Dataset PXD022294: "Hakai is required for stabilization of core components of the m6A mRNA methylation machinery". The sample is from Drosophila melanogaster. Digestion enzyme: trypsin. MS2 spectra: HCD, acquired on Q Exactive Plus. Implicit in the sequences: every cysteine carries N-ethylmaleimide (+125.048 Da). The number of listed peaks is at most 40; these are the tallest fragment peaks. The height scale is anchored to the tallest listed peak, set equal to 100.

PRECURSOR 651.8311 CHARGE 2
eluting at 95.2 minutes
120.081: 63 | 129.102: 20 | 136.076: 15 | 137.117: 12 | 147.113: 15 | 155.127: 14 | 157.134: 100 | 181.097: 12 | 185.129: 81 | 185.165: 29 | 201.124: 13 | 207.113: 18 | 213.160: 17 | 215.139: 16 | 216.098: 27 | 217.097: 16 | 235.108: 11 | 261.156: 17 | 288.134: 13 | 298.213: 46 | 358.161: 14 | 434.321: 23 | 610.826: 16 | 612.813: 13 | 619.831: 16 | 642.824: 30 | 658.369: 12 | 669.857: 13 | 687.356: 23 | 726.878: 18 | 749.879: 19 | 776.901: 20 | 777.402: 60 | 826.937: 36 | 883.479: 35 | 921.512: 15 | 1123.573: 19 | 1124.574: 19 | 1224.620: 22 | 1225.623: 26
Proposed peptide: [Acetyl]-VGDM[Oxidation]ALHFLNK
Certainty: doubtful
Ion assignments:
147.11	y1+
261.16	y2+
658.37	y5+
129.10	y1-H2O+
181.10	b2-H2O+
619.83	prec-CH4SO++
642.82	prec-H2O++
120.08	immonium F